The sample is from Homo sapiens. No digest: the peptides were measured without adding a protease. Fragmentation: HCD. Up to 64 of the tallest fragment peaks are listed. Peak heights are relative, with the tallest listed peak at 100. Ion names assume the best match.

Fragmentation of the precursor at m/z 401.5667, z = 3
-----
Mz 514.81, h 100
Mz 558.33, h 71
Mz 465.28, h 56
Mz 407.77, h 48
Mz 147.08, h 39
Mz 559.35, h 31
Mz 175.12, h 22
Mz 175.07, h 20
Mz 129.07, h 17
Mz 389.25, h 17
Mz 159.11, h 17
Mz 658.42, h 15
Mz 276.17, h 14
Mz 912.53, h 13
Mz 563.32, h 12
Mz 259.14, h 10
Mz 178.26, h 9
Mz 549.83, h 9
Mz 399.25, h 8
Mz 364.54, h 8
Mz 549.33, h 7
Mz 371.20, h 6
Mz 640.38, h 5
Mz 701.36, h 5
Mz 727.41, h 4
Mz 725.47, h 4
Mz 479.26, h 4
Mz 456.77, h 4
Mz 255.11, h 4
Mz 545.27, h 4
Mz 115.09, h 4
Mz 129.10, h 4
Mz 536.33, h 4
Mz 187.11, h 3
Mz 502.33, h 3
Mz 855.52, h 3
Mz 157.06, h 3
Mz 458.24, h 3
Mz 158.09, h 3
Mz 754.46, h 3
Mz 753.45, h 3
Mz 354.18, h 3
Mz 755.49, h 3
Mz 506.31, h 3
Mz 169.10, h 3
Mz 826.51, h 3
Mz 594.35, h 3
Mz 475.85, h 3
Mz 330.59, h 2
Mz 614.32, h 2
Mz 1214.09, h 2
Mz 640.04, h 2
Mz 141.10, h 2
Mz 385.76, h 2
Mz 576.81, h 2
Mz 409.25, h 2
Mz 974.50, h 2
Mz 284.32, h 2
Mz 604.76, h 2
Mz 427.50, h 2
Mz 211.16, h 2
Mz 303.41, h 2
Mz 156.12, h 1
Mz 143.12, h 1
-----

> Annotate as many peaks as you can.
175.12 (y1+); 276.17 (y2+); 389.25 (y3+); 502.33 (y4+); 559.35 (y5+); 658.42 (y6+); 407.77 (y7++); 465.28 (y8++); 514.81 (y9++); 558.33 (y10++); 175.07 (b2+); 545.27 (b5+); 701.36 (b7+); 158.09 (y1-NH3+); 259.14 (y2-NH3+); 399.25 (y7-NH3++); 912.53 (y8-NH3+); 456.77 (y8-NH3++); 549.33 (y10-H2O++); 157.06 (b2-H2O+); 147.08 (a2+); 159.11 (SV-CO internal); 169.10 (SV-H2O internal); 187.11 (SV internal); 371.20 (VDR internal); 549.83 (y10-H2O++ iso1)

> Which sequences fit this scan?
{"SSVDRVGLITR": "99%"}

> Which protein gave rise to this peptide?
Nitric oxide synthase-interacting protein (NOSIP, Q9Y314), residues 207 to 217.

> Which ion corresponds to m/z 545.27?
m/z 545.27 = b5+; the first 5 residues (SSVDR), charge 1+.

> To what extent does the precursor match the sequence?
Since the calculated m/z is 401.5666, the error works out to +0.3 ppm.